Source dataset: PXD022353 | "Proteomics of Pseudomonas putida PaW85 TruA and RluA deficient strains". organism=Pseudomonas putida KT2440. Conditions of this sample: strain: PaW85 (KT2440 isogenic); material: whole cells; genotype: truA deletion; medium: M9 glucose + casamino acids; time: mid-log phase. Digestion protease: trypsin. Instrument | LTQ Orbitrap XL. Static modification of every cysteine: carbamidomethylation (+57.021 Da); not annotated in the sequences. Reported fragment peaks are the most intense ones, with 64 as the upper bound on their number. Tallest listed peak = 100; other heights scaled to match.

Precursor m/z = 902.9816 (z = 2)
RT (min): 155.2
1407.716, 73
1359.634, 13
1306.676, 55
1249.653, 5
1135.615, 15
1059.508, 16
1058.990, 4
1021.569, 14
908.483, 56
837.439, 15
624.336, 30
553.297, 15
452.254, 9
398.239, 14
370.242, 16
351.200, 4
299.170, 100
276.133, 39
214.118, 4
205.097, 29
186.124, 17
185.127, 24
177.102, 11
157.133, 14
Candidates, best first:
1) ALNVTGNNIANVATTGFK: 0.99
Mods: none; Elemental formula: C78H129N23O26; Calculated mass: 1803.9479 Da; Precursor error: +0.4 ppm; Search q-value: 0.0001; Protein match: Flagellar hook protein FlgE (flgE, Q88ER5); Species: Pseudomonas putida; Observed mass: 1803.949 Da; Order taken from the database: A1-L2, N11-V12, G16-K18
Peaks accounted for:
* 157.13 = a(2)
* 177.10 = internal GF-CO
* 185.13 = b(2)
* 186.12 = internal NV-CO
* 205.10 = internal GF
* 214.12 = internal NV
* 299.17 = b(3)
* 351.20 = y(3)
* 370.24 = a(4)
* 398.24 = b(4)
* 452.25 = y(4)
* 553.30 = y(5)
* 624.34 = y(6)
* 837.44 = y(8)
* 908.48 = y(9)
* 1021.57 = y(10)
* 1135.62 = y(11)
* 1249.65 = y(12)
* 1306.68 = y(13)
* 1407.72 = y(14)